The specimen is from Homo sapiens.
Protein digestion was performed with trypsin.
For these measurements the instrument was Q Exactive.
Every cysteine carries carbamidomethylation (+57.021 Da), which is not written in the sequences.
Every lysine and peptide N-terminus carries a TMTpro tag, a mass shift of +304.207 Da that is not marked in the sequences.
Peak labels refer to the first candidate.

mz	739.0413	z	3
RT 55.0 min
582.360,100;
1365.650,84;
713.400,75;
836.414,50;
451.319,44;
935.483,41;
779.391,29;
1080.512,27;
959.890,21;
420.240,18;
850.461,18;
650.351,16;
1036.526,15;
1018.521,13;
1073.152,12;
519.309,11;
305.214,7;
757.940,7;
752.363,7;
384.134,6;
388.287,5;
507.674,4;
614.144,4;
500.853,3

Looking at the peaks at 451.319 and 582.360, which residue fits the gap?
Gap 131.041: methionine (M), residue mass 131.040.

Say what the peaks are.
y_1 (451.319); y_2 (582.360); y_3 (713.400); y_4 (850.461); y_6 (1080.512); b_1 (420.240); b_2 (519.309); b_3 (650.351); b_4 (779.391); b_5 (836.414); b_6 (935.483); b_7 (1036.526); b_10 (1365.650); b_7-H2O (1018.521); int(DHM) (384.134); cleaved tag (305.214)

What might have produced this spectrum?
DVMEGVTVDDHMMK (confident)

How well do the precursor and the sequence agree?
The calculated m/z equals 739.0399; accordingly, the error equals +1.8 ppm.

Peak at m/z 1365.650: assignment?
The signal at m/z 1365.650 is annotated b_10: the first 10 residues (DVMEGVTVDD), charge 1+.

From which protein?
DBIRD complex subunit ZNF326 (ZNF326, Q5BKZ1), residues 388 to 401.

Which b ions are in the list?
b1, b2, b3, b4, b5, b6, b7 and b10.